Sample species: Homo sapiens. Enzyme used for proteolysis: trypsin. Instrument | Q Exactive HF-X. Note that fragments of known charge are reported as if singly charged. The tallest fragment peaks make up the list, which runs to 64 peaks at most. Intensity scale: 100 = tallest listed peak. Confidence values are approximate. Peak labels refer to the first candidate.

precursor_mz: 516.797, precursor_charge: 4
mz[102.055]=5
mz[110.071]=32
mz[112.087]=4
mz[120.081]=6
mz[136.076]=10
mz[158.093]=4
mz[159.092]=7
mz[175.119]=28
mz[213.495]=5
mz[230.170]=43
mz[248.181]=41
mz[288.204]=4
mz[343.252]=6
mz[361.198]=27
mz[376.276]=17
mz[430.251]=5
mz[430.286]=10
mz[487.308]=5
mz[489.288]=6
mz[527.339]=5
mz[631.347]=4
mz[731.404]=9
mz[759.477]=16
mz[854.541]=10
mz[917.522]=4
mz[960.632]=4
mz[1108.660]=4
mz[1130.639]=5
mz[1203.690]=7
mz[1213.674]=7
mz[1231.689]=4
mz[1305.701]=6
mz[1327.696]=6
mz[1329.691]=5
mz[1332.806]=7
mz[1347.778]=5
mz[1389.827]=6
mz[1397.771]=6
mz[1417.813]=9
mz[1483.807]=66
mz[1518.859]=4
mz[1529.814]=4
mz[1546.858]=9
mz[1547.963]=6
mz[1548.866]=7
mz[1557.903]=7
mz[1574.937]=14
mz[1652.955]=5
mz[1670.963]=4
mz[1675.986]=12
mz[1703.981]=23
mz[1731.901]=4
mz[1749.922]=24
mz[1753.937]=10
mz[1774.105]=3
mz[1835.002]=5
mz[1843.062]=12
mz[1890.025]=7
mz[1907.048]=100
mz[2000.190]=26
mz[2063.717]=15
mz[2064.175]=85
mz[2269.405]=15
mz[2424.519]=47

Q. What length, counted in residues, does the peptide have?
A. Residue count: 11.

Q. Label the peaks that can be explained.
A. 175.119 -> y1 +R, 361.198 -> y2 +W, 1305.701 -> y8, 759.477 -> b3 +[TMT6plex]-GK[TMT6plex]D, 1332.806 -> b6 +SEK[TMT6plex], 1574.937 -> b8 +IE, 1703.981 -> b9 +E, 158.093 -> y1-NH3, 1557.903 -> b8-NH3, 1675.986 -> a9, 2064.175 -> prec, 102.055 -> imm. E, 112.087 -> imm. R-NH3, 159.092 -> imm. W, 230.170 -> tag ion

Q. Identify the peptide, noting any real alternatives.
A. [TMT6plex]-GK[TMT6plex]DSEK[TMT6plex]IEEWR
Confidence: firm, 98%
Runners-up: none found

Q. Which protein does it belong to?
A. Protein O-GlcNAcase (OGA, O60502), residues 598 to 608.